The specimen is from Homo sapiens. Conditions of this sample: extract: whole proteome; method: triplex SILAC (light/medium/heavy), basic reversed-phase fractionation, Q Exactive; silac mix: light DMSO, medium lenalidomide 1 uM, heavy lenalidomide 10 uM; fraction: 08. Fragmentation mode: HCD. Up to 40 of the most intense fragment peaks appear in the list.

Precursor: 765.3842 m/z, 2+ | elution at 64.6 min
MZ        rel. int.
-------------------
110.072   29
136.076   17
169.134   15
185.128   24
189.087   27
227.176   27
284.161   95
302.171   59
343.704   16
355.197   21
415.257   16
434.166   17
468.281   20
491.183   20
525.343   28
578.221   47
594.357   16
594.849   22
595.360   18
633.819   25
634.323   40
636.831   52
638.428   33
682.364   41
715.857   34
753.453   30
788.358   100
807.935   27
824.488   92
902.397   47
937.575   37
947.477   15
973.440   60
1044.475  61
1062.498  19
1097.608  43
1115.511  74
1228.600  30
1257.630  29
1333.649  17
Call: TSILAAANPISGHYD, probability 99%
Modified residues: none; Molecular formula: C67H104N18O23; Monoisotopic mass: 1528.7522 Da; Error: +1.1 ppm; Bond coverage: 10 of 14; Precursor neutral mass: 1528.754 Da; Order not fixed by the main ion series: T1-S2, P9-I10, H13-D15
Peak assignments:
434.166	y3
491.183	y4
578.221	y5
788.358	y7
902.397	y8
973.440	y9
1044.475	y10
1115.511	y11
1228.600	y12
189.087	b2
302.171	b3
415.257	b4
284.161	b3-H2O
468.281	b5-H2O
185.128	internal LA
227.176	internal IL
355.197	internal PISG
110.072	imm. H
136.076	imm. Y